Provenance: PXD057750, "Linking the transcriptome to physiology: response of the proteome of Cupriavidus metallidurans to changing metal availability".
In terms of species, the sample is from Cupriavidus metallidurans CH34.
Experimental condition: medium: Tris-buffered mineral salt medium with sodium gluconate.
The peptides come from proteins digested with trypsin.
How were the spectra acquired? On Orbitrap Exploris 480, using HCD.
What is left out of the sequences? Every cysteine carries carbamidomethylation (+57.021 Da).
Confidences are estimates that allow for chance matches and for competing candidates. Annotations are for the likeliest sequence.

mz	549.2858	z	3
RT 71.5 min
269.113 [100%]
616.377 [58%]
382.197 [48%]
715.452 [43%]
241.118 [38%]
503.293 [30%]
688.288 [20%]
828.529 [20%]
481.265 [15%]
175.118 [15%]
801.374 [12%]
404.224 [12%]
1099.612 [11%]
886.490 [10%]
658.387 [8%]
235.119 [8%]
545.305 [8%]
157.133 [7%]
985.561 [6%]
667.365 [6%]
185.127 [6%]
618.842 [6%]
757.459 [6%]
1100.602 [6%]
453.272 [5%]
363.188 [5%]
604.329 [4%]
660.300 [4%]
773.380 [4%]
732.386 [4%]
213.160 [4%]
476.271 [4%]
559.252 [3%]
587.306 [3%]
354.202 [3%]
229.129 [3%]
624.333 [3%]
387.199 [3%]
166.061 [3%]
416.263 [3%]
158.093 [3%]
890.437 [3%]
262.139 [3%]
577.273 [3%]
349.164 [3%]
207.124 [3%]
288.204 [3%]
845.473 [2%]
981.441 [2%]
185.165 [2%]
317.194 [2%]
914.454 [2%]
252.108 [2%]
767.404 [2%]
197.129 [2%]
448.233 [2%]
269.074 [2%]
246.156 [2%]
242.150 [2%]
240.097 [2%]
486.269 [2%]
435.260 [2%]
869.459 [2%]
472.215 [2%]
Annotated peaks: 262.139 (y2 +DK); 363.188 (y3 +T); 476.271 (y4 +L); 604.329 (y5 +Q); 732.386 (y6 +Q); 845.473 (y7 +L); 472.215 (b4); 559.252 (b5 +S); 688.288 (b6 +E); 801.374 (b7 +L); 914.454 (b8 +L); 587.306 (y5-NH3); 577.273 (b10-NH3++); 773.380 (a7)
Hits: {"AREDSELLQQLTDK": 0.90}
Modifications: none; Precursor mass error: +2.2 ppm; Intensity explained: 12%; Cleavages seen: 9 of 13; Order not fixed by the main ion series: A1-D4, D13-K14